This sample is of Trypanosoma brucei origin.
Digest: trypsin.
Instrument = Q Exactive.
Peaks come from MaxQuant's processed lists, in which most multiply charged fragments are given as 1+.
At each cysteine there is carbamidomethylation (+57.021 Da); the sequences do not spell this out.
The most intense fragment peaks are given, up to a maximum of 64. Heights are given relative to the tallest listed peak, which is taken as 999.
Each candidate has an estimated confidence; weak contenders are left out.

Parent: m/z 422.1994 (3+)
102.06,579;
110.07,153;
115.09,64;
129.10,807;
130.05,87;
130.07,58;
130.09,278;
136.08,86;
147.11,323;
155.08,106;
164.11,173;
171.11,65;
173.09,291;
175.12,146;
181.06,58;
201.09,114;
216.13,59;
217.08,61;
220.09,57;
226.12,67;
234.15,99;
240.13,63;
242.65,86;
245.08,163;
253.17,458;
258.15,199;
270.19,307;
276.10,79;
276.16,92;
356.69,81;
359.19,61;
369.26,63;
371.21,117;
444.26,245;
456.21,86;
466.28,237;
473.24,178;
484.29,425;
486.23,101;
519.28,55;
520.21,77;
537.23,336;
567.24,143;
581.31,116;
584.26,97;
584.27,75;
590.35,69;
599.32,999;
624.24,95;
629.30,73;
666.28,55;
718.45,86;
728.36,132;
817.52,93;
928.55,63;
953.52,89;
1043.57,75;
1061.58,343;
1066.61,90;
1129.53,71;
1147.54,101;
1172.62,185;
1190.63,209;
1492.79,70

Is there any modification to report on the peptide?
Yes. What should be reported: oxidation on M8.

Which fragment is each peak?
147.11 y1 +K, 276.16 y2 +E, 537.23 y4 +NM[Oxidation], 666.28 y5 +E, 270.19 b2 +LR, 369.26 b3 +V, 484.29 b4 +D, 242.65 b4++, 599.32 b5 +D, 728.36 b6 +E, 129.10 y1-H2O, 130.09 y1-NH3, 258.15 y2-H2O, 359.19 y3-CH4SO, 473.24 y4-CH4SO, 520.21 y4-NH3, 253.17 b2-NH3, 466.28 b4-H2O, 581.31 b5-H2O, 217.08 internal-DE-CO, 245.08 internal-DE, 371.21 internal-RVD, 486.23 internal-RVDD, 102.06 immonium E

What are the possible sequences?
LRVDDENM[Oxidation]EK
Certainty: 99%

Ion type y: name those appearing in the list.
y1, y2, y4 and y5.

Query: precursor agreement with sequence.
Error -0.1 ppm vs. calculated m/z 422.1994.

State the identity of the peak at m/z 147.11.
The ion y1 gives the peak at m/z 147.11; it corresponds to the last residue (K), charge 1+.